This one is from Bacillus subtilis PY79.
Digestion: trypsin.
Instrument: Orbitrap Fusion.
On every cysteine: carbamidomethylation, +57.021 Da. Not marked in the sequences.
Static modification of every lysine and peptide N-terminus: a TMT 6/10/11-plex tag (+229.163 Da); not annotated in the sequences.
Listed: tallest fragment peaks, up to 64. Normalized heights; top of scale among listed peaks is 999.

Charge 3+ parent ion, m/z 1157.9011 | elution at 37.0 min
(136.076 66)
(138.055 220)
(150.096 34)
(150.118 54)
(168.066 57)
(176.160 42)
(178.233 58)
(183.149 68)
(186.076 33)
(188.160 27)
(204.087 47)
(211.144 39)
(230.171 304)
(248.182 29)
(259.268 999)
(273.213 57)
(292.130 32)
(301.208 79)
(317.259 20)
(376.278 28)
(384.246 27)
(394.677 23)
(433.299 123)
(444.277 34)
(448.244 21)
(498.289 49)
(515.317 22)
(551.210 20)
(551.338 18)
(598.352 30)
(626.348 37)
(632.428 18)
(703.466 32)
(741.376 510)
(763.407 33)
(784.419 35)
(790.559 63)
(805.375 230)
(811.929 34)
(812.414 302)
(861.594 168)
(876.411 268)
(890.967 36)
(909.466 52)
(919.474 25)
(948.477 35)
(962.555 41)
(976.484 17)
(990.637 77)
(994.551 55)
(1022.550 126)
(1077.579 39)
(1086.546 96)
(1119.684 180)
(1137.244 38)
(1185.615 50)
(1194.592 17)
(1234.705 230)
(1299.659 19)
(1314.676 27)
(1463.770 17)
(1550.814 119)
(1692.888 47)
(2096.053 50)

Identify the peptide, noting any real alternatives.
AM[Oxidation]NQDAPIYQGSGGGSAASNDDEEAKGK
Confidence: high, 99%

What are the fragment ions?
136.076 (Imm-Y), 230.171 (intact tag), 273.213 (a1), 301.208 (b1), 376.278 (y1), 384.246 (b2-64), 433.299 (y2), 448.244 (b2), 498.289 (b3-64), 551.338 (y6-18(2+)), 626.348 (b4-64), 741.376 (b5-64), 790.559 (y3), 805.375 (b5), 812.414 (b6-64), 861.594 (y4), 876.411 (b6), 909.466 (b7-64), 990.637 (y5), 1022.550 (b8-64), 1086.546 (b8), 1119.684 (y6), 1185.615 (b9-64), 1234.705 (y7), 1463.770 (y9), 1550.814 (y10), 1692.888 (y12)